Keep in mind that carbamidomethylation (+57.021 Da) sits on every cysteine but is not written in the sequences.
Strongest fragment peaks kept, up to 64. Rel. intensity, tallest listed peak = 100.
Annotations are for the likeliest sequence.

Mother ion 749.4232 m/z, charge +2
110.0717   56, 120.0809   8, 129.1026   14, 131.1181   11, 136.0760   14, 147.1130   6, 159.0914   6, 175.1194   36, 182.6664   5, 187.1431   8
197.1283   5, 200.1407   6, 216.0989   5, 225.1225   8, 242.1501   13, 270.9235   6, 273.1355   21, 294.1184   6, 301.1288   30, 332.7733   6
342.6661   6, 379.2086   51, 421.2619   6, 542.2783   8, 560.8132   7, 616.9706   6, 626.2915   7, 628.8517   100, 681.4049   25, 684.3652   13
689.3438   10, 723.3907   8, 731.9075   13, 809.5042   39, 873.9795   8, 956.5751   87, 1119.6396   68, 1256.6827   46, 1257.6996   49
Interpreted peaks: 628.85 (y9++), 956.58 (y7+), 1119.64 (y8+), 110.07 (imm H), 379.21 (b3+), 1256.68 (y9+), 809.50 (y6+), 175.12 (y1+), 301.13 (HY internal), 681.40 (y5+), 273.14 (HY-CO internal), 136.08 (imm Y), 684.37 (y10-NH3++), 242.15 (b2+), 689.34 (b5+), 542.28 (b4+), 120.08 (imm F), 225.12 (b2-NH3+), 421.26 (y3+)
Peptide: LQHYFKFLFVR
Confidence: 99%
PTMs: none; Formula: C76H108N18O14; Calculated monoisotopic mass: 1496.8292 Da; Precursor mass error: +1.7 ppm; Intensity explained: 77%; Bond coverage: 7 of 10

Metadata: This one is from Homo sapiens. Enzyme used for proteolysis: trypsin. Ions fragmented via HCD.